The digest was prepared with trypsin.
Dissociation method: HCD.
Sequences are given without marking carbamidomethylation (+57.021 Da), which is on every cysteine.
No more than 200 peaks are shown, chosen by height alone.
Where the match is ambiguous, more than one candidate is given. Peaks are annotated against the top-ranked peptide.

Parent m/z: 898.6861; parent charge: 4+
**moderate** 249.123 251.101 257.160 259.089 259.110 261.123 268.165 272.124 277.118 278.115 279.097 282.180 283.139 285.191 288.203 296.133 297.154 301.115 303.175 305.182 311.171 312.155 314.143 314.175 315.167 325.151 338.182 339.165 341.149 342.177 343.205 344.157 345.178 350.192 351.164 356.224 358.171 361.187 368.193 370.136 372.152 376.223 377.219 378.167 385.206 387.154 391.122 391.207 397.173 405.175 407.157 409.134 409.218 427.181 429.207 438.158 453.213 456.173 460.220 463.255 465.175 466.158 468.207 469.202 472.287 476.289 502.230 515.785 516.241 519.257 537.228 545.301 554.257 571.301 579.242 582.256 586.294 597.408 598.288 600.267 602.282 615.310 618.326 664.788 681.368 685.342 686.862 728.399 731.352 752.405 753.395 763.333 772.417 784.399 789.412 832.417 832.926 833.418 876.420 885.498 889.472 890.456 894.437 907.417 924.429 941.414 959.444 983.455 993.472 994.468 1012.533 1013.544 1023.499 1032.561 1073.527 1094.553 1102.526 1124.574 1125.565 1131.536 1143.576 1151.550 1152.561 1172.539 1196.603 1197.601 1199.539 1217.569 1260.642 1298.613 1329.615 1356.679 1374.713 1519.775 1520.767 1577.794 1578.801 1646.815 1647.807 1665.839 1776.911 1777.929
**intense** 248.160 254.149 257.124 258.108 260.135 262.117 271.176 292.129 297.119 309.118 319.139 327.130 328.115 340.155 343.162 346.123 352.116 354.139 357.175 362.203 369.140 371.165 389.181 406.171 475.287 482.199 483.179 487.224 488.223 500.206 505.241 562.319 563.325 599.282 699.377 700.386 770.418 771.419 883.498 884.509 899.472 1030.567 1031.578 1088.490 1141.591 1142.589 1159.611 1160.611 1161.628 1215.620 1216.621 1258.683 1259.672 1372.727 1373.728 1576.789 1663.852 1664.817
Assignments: 699.377 y6, 562.319 y5, 1159.611 y10, 770.418 y7, 258.108 int QE, 1030.567 y9, 1160.611 y10+i, 883.498 y8, 262.117 int FN, 248.160 y2, 771.419 y7+i, 1031.578 y9+i, 362.203 y3, 700.386 y6+i, 354.139 b4-NH3, 500.206 b5, 475.287 y4, 257.124 int QQ, 1372.727 y12, 884.509 y8+i, 371.165 b4, 1258.683 y11, 1373.728 y12+i, 1663.852 y15, 357.175 int QEV, 346.123 int ESE, 483.179 b5-NH3, 406.171 int SGFN, 1141.591 y10-H2O, 563.325 y5+i, 328.115 int ESE-H2O, 319.139 int GFN, 482.199 b5-H2O, 292.129 int SGF, 1576.789 y14, 599.282 b6, 343.162 int NVE, 1142.589 y10-H2O+i, 1577.794 y14+i, 1776.911 y16, 832.417 y15(2+), 894.437 precursor-NH3(4+), 1013.544 y9-NH3, 339.165 int QEV-H2O, 249.123 int EF-CO, 277.118 int EF, 297.154 int KEG-H2O, 545.301 y5-NH3, 314.143 int GQQ, 752.405 y7-H2O, 345.178 y3-NH3, 515.785 y9(2+), 476.289 y4+i, 301.115 int EGN, 1647.807 y15-NH3+i, 296.133 int AHS, 582.256 b6-NH3, 257.160 int QK, 361.187 int FNV, 681.368 y6-H2O, 338.182 int HSL, 1520.767 y13+i, 350.192 y6(2+), 686.862 y12(2+), 259.110 int QE+i, 1329.615 b12, 1578.801 y14+2i, 315.167 int KEG, 772.417 y7+2i, 1646.815 y15-NH3, 429.207 int KEGN, 753.395 y7-NH3, 1519.775 y13, 832.926 y15(2+)+i, 571.301 y10-H2O(2+), 358.171 int GNSV, 325.151 int NVE-H2O, 409.218 int LAHS
Candidate: GGQQEVESEEQKEGNSVLSGFNVEFLAHSLNTK, probability 99%
Elemental formula: C153H239N43O57
Mass error: +0.8 ppm
Intensity explained: 53%
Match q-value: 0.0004
Measured neutral mass: 3590.715 Da